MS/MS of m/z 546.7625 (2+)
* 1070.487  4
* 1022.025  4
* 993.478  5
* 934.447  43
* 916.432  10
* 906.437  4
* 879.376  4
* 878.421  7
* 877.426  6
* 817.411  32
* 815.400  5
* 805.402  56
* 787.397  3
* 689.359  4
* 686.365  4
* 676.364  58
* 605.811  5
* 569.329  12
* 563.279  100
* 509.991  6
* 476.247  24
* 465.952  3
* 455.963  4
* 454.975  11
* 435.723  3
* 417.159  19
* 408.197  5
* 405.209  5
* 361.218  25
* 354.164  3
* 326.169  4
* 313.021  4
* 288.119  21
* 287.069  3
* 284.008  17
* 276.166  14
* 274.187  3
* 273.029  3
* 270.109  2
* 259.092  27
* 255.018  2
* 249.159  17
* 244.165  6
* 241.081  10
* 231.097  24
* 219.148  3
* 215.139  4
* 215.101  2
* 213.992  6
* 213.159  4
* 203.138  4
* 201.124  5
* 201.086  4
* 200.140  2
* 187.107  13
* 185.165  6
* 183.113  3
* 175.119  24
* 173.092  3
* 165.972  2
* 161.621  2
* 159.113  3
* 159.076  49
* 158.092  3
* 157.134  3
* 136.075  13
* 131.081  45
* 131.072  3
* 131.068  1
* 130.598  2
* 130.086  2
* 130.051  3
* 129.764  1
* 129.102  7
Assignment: SAEQ[+0.9840]ISDSVR
Posterior probability: 99%
Could also be: n/a
Modified residues: deamidation on Q4 | Backbone bonds with an ion: 8 of 9 | Source protein: Protein SCO2 homolog, mitochondrial (SCO2, O43819) | Position in protein: 246-255
Labelled peaks: y1+ at 175.119; y2+ at 274.187; y3+ at 361.218; y4+ at 476.247; y5+ at 563.279; y6+ at 676.364; y7+ at 805.402; y8+ at 934.447; b2+ at 159.076; b3+ at 288.119; b4+ at 417.159; y1-NH3+ at 158.092; y7-H2O+ at 787.397; y8-H2O+ at 916.432; b3-H2O+ at 270.109; a2+ at 131.081; internal-SV-CO at 159.113; internal-AE-CO at 173.092; internal-IS-H2O at 183.113; internal-SV at 187.107; internal-AE at 201.086; internal-IS at 201.124; internal-EQ[+0.9840]-CO at 231.097; internal-EQ[+0.9840]-H2O at 241.081; internal-EQ[+0.9840] at 259.092

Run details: Sample source (organism): Homo sapiens. The sample was digested using trypsin. Fragmentation type: HCD.